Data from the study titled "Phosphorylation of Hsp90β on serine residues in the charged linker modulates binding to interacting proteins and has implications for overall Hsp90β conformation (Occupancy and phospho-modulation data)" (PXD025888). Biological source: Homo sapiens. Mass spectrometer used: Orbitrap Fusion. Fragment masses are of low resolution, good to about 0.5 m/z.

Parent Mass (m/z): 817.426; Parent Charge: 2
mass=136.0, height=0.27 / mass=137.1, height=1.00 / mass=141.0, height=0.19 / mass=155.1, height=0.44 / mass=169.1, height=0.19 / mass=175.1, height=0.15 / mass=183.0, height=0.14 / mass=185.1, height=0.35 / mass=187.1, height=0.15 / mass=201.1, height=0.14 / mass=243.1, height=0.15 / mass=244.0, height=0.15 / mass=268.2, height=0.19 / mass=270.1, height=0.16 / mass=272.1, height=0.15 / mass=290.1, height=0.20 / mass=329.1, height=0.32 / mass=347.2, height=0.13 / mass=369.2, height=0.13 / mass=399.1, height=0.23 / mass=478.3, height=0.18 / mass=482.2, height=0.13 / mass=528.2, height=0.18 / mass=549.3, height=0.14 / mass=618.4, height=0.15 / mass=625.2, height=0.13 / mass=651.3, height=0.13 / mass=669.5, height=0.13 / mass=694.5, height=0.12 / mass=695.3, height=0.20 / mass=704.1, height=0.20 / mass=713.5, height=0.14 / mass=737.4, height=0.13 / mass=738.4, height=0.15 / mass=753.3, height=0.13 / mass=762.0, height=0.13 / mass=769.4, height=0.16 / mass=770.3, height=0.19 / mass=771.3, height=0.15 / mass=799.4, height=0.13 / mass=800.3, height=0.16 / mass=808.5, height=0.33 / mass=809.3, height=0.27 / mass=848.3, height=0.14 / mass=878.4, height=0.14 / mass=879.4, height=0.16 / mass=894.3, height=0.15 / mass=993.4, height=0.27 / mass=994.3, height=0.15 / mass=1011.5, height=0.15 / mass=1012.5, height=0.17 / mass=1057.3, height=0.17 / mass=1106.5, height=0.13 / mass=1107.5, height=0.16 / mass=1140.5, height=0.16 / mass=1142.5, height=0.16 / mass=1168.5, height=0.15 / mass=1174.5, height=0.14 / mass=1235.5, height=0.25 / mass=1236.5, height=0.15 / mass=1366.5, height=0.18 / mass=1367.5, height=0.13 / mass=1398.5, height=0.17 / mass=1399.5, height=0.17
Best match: K[Label:13C(6)15N(2)]VEEENQGALEMIK[Label:13C(6)15N(2)] (99%)
PTMs: a heavy SILAC label on K1 and a heavy SILAC label on K14
Chemical formula: C56[13C]12H116N14[15N]4O25S
Calculated monoisotopic mass: 1632.8364 Da
Matched intensity: 46%
Measured neutral mass: 1632.837 Da
Fragment assignments:
mass=136.0, height=0.27 <none> / mass=137.1, height=1.00 <y1-H2O> / mass=141.0, height=0.19 <none> / mass=155.1, height=0.44 <y1> / mass=169.1, height=0.19 <none> / mass=175.1, height=0.15 <none> / mass=183.0, height=0.14 <none> / mass=185.1, height=0.35 <none> / mass=187.1, height=0.15 <none> / mass=201.1, height=0.14 <none> / mass=243.1, height=0.15 <none> / mass=244.0, height=0.15 <none> / mass=268.2, height=0.19 <y2> / mass=270.1, height=0.16 <none> / mass=272.1, height=0.15 <none> / mass=290.1, height=0.20 <none> / mass=329.1, height=0.32 <none> / mass=347.2, height=0.13 <b3-H2O> / mass=369.2, height=0.13 <none> / mass=399.1, height=0.23 <y3> / mass=478.3, height=0.18 <none> / mass=482.2, height=0.13 <none> / mass=528.2, height=0.18 <y4> / mass=549.3, height=0.14 <none> / mass=618.4, height=0.15 <b11^2> / mass=625.2, height=0.13 <none> / mass=651.3, height=0.13 <none> / mass=669.5, height=0.13 <none> / mass=694.5, height=0.12 <none> / mass=695.3, height=0.20 <y6-NH3> / mass=704.1, height=0.20 <none> / mass=713.5, height=0.14 <none> / mass=737.4, height=0.13 <b6> / mass=738.4, height=0.15 <none> / mass=753.3, height=0.13 <none> / mass=762.0, height=0.13 <none> / mass=769.4, height=0.16 <y7> / mass=770.3, height=0.19 <none> / mass=771.3, height=0.15 <none> / mass=799.4, height=0.13 <none> / mass=800.3, height=0.16 <none> / mass=808.5, height=0.33 <precursor-H2O^2> / mass=809.3, height=0.27 <none> / mass=848.3, height=0.14 <b7-NH3> / mass=878.4, height=0.14 <none> / mass=879.4, height=0.16 <y8-H2O> / mass=894.3, height=0.15 <a8> / mass=993.4, height=0.27 <b9> / mass=994.3, height=0.15 <b9+i> / mass=1011.5, height=0.15 <y9> / mass=1012.5, height=0.17 <none> / mass=1057.3, height=0.17 <none> / mass=1106.5, height=0.13 <b10> / mass=1107.5, height=0.16 <none> / mass=1140.5, height=0.16 <y10> / mass=1142.5, height=0.16 <none> / mass=1168.5, height=0.15 <none> / mass=1174.5, height=0.14 <none> / mass=1235.5, height=0.25 <b11> / mass=1236.5, height=0.15 <b11+i> / mass=1366.5, height=0.18 <b12> / mass=1367.5, height=0.13 <b12+i> / mass=1398.5, height=0.17 <y12> / mass=1399.5, height=0.17 <y12+i>